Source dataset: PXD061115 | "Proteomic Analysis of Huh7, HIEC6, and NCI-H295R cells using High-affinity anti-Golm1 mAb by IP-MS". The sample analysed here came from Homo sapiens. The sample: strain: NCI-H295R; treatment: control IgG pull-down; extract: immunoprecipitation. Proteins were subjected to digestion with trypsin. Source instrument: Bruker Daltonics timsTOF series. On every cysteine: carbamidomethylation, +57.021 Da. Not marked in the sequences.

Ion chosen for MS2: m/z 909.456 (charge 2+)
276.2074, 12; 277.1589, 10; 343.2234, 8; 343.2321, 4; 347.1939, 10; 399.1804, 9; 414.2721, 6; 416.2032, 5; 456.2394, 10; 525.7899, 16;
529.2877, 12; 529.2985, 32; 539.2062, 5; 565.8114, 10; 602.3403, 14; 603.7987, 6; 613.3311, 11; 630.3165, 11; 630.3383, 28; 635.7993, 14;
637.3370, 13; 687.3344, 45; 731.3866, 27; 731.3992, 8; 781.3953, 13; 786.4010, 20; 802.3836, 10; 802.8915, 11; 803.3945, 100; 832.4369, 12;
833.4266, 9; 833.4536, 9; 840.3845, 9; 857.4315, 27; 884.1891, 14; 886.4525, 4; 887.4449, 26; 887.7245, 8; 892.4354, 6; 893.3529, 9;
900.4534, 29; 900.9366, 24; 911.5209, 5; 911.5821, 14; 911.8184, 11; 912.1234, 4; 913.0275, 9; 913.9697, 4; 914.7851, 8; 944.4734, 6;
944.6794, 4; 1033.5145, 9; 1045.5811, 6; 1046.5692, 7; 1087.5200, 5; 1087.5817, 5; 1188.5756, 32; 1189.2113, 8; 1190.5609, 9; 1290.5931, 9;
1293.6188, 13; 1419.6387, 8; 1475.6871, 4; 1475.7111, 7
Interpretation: TLKGETTTEAVD[-18.0106]AATAEK
Probability correct: 0.45
Alternatives: TLKGETTTEAVDAAT[-18.0106]AEK, 0.40; other, 0.15
The fragments leave the site open.
Species: Streptococcus sp.
Fragment assignments for the leading candidate: 343.23: b3, 347.19: y3, 529.30: b5, 613.33: b6-17, 630.34: b6, 687.33: y7, 731.40: b7, 786.40: y8, 802.38: y16(2+), 802.89: y16(2+)+i, 832.44: b8, 857.43: y9, 900.45: precursor-18(2+), 900.94: precursor-17(2+), 944.47: b9-17, 1087.52: y11, 1188.58: y12, 1475.69: y15